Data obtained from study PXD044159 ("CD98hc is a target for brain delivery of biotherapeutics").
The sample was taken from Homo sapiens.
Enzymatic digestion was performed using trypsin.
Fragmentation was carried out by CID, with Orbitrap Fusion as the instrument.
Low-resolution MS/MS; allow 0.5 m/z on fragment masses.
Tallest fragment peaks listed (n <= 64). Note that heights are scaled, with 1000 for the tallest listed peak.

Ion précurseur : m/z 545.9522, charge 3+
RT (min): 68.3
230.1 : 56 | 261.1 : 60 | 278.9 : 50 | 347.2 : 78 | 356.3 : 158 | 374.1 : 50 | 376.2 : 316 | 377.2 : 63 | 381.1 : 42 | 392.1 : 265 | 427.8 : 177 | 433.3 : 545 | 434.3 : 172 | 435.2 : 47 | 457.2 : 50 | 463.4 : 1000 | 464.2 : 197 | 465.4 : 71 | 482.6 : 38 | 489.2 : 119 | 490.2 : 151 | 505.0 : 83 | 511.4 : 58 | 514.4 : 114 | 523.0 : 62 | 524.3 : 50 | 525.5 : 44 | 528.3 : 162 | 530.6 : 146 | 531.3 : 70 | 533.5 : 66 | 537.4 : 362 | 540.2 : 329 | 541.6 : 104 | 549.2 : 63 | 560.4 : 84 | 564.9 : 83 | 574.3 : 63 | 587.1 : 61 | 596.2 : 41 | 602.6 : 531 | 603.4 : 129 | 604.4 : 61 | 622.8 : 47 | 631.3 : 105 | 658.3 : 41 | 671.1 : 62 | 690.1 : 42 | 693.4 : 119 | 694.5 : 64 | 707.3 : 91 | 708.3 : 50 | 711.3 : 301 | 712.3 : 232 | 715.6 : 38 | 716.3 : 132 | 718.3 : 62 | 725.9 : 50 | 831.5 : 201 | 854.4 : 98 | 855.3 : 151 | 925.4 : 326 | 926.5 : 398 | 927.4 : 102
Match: (+229.16)-GYEQFAYDGK(+229.16)
How sure: 98%
Mods: a TMT 6/10/11-plex tag on the N-terminus and a TMT 6/10/11-plex tag on K10
Theoretical neutral mass: 1634.8346 Da
Intensity explained: 52%
Bond coverage: 5 of 9
From protein: HLA class I histocompatibility antigen, alpha chain E (HLA-E, P13747)
Fragment matches:
* 376.2 = y1
* 433.3 = y2
* 711.3 = y4
* 356.3 = y4++
* 392.1 = y5++
* 707.3 = b4
* 854.4 = b5
* 427.8 = b5++
* 925.4 = b6
* 463.4 = b6++
* 602.6 = b8++
* 631.3 = b9++
* 531.3 = y3-NH3
* 693.4 = y4-H2O
* 540.2 = precursor-H2O+++
* 377.2 = y1 iso1
* 434.3 = y2 iso1
* 694.5 = y4-H2O iso1
* 708.3 = b4 iso1